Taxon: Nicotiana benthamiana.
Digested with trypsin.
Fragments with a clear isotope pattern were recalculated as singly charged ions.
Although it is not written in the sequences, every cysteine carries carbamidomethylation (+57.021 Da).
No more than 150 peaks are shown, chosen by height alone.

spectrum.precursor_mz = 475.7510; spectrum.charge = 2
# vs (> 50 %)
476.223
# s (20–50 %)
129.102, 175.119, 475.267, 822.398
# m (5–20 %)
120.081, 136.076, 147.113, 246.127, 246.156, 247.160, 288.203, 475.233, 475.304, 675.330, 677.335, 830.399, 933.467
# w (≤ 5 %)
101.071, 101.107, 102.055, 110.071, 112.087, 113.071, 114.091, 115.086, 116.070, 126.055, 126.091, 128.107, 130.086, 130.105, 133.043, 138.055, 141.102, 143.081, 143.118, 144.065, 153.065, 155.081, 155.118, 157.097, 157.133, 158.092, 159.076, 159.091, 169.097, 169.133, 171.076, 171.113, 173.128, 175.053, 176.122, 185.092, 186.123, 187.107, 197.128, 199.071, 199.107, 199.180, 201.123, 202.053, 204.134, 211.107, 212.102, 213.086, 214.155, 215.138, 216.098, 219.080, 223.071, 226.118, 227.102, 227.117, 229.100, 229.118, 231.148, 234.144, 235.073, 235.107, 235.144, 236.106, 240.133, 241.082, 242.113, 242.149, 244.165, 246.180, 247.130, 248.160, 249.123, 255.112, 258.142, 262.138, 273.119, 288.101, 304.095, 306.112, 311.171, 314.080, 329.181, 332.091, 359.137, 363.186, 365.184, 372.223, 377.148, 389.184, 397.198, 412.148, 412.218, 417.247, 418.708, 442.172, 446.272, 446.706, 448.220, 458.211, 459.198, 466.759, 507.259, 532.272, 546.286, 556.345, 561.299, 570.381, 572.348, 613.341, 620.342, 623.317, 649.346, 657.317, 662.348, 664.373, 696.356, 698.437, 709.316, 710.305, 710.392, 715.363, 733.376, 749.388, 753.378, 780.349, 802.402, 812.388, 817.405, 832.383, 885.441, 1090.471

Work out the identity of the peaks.
101.11 [a1], 102.06 [Imm-E], 112.09 [Imm-R-NH3], 120.08 [Imm-F], 158.09 [y1-NH3], 175.12 [y1], 176.12 [y1 iso1], 288.20 [y2], 417.25 [y3], 546.29 [y4], 657.32 [y5-H2O], 675.33 [y5], 822.40 [y6]

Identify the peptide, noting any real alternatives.
KFEEELR
Match confidence: high, 99%

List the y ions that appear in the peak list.
y1, y2, y3, y4, y5 and y6.

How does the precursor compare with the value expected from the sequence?
The theoretical value, m/z 475.7507, yields a relative error of +0.6 ppm.